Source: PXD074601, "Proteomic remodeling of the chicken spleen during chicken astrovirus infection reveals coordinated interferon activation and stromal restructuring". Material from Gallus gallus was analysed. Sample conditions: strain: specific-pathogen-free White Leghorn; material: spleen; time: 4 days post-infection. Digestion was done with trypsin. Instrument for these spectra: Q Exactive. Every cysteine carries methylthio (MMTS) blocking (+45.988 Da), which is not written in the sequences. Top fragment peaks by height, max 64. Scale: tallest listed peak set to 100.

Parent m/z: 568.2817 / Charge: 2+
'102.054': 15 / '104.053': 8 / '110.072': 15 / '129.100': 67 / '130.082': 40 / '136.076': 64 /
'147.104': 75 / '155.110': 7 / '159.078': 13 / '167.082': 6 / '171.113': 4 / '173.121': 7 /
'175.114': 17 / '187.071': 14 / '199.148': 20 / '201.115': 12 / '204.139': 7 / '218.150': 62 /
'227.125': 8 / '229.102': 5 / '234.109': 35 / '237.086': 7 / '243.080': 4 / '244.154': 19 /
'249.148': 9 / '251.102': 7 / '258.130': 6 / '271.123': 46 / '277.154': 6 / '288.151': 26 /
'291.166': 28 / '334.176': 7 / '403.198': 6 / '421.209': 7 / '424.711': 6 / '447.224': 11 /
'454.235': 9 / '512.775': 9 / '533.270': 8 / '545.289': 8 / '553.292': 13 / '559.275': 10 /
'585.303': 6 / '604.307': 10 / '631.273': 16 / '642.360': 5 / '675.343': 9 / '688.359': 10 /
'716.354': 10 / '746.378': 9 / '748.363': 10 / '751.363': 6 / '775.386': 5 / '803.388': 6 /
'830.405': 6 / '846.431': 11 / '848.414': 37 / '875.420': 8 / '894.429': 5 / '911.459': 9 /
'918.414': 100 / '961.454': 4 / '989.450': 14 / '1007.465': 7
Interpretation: MRPPAYSDAK
ID confidence: confident
Calculated mass: 1134.5492 Da; Precursor error: -0.3 ppm; Backbone bonds with an ion: 7 of 9; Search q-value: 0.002; Peptide ends: one end was not made by the enzyme
Peaks accounted for:
m/z 218.150: y2
m/z 751.363: y7
m/z 848.414: y8
m/z 424.711: y8++
m/z 288.151: b2
m/z 553.292: b5
m/z 716.354: b6
m/z 803.388: b7
m/z 918.414: b8
m/z 989.450: b9
m/z 830.405: y8-H2O
m/z 271.123: b2-NH3
m/z 688.359: a6
m/z 961.454: a9
m/z 559.275: prec-H2O++
m/z 631.273: int PPAYSD
m/z 104.053: immonium M
m/z 136.076: immonium Y